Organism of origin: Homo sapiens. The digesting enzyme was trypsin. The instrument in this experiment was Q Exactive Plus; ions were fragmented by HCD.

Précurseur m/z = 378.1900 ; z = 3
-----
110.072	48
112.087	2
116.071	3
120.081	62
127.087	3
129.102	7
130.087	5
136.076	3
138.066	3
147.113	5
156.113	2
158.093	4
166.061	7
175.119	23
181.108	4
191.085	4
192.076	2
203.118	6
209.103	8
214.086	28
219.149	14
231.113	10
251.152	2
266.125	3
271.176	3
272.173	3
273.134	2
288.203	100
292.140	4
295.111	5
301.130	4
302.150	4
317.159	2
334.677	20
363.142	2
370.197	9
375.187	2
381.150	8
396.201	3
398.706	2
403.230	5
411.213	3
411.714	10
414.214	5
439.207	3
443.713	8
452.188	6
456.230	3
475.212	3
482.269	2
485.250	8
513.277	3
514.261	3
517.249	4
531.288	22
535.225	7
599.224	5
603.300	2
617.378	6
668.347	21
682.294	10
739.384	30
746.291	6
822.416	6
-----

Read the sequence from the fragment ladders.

The precursor has m/z 378.1900 and charge 3+, which gives a neutral mass of 1131.548 Da.

y series, read from the C-terminus, beginning at water plus a proton (19.018):
y1 175.119: +156.101 = R
y2 288.203: +113.084 = L/I
y3 403.230: +115.027 = D
y4 531.288: +128.058 = Q
y5 668.347: +137.059 = H
y6 739.384: +71.037 = A
Intact peptide (MH+) less the final y ion: 393.17 = an unresolved gap

These singly charged ions give only part of the sequence: [393.17 Da]AHQDLR. L = Leu or Ile.

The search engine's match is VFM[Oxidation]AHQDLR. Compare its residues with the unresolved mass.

VFM[Oxidation] accounts for the 393.17 gap (calc. 393.172).
The peptide's calculated mass is 1131.550 Da.

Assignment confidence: 0.99
Peak assignments:
175.119 → y1
288.203 → y2
403.230 → y3
531.288 → y4
668.347 → y5
334.677 → y5 2+
739.384 → y6
370.197 → y6 2+
443.713 → y7 2+
517.249 → y8 2+
158.093 → y1-NH3
271.176 → y2-NH3
513.277 → y4-H2O
514.261 → y4-NH3
822.416 → y7-CH4SO
411.714 → y7-CH4SO 2+
485.250 → y8-CH4SO 2+
219.149 → a2
181.108 → AH-CO internal
209.103 → AH internal
266.125 → HQ internal
295.111 → FM[Oxidation] internal
381.150 → HQD internal
452.188 → AHQD internal
110.072 → imm H
112.087 → imm R-NH3
120.081 → imm F